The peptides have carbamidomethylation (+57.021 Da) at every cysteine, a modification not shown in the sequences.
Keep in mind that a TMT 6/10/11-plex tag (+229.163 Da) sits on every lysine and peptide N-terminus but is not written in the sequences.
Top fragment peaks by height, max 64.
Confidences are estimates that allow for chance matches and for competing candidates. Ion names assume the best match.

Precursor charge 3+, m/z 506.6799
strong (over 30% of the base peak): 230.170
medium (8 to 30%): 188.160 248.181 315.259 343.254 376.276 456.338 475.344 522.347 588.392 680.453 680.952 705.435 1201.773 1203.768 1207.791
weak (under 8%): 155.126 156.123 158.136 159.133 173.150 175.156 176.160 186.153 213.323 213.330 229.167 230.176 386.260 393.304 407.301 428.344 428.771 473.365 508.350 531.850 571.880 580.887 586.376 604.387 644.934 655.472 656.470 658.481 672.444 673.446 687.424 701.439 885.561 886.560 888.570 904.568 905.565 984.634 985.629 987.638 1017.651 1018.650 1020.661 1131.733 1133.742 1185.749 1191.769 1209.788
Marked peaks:
230.170  cleaved tag
315.259  a1
343.254  b1
376.276  y1
407.301  b3 2+
428.344  a2
456.338  b2
475.344  y2
522.347  b5 2+
531.850  y5 2+
571.880  b6 2+
586.376  y3-H2O
588.392  y6 2+
604.387  y3
687.424  y4-H2O
701.439  int IKTE
705.435  y4
First choice: IIKTEVK
Estimated confidence: 99%
Modified residues: only the fixed ones
Monoisotopic mass: 1517.0161 Da
Share of listed intensity explained: 53%
Cleavages seen: 6 of 6
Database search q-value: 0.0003
Stretches of unproven order: none

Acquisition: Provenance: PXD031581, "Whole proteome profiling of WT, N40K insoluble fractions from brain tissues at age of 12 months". Sample source (organism): Mus musculus. Sample conditions: run type: fraction series; material: hippocampus; time: 12 months of age; extract: RIPA-insoluble fraction (8 M urea, 2% SDS); tmt mix: wild type and N40K transgenic; fraction: 32. The enzyme used for digestion was trypsin. Acquisition details: instrument Q Exactive HF, fragmentation HCD.